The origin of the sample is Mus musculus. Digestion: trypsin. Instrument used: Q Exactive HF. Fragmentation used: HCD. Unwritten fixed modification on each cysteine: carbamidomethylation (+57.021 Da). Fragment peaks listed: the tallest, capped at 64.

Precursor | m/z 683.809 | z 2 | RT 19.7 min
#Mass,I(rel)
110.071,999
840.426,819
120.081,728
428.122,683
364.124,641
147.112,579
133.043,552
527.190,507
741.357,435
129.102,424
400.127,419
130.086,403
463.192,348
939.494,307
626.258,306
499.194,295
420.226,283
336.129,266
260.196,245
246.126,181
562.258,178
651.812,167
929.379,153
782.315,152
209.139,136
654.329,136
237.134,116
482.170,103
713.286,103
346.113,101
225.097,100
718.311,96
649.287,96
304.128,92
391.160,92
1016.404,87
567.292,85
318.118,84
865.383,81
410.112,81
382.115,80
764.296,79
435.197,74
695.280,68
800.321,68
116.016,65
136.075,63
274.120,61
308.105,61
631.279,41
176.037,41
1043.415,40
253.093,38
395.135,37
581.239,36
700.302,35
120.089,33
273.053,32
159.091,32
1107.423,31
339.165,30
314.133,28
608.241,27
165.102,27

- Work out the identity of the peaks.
  147.112 y1+ +K | 260.196 y2+ +I | 420.226 y3+ +C | 567.292 y4+ +F | 654.329 y5+ +S | 741.357 y6+ +S | 840.426 y7+ +V | 939.494 y8+ +V | 176.037 b1+ +[Formyl]-M[Oxidation] | 428.122 b3+ +DH | 527.190 b4+ +V | 626.258 b5+ +V | 713.286 b6+ +S | 800.321 b7+ +S | 1107.423 b9+ +FC | 129.102 y1-H2O+ | 130.086 y1-NH3+ | 273.053 b2-H2O+ | 364.124 b3-CH4SO+ | 410.112 b3-H2O+ | 463.192 b4-CH4SO+ | 562.258 b5-CH4SO+ | 695.280 b6-H2O+ | 782.315 b7-H2O+ | 929.379 b8-H2O+ | 1043.415 b9-CH4SO+ | 400.127 a3+ | 499.194 a4+ | 651.812 precursor-CH4SO++ | 209.139 internal HV-CO | 225.097 internal DH-CO | 237.134 internal HV | 246.126 internal CI-CO | 253.093 internal DH | 274.120 internal CI | 308.105 internal FC | 395.135 internal SFC | 482.170 internal SSFC | 110.071 Imm-H | 120.081 Imm-F | 133.043 Imm-C(cam)

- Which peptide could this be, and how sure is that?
  [Formyl]-M[Oxidation]DHVVSSFCIK (strong)

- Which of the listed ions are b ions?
  b1, b3, b4, b5, b6, b7 and b9.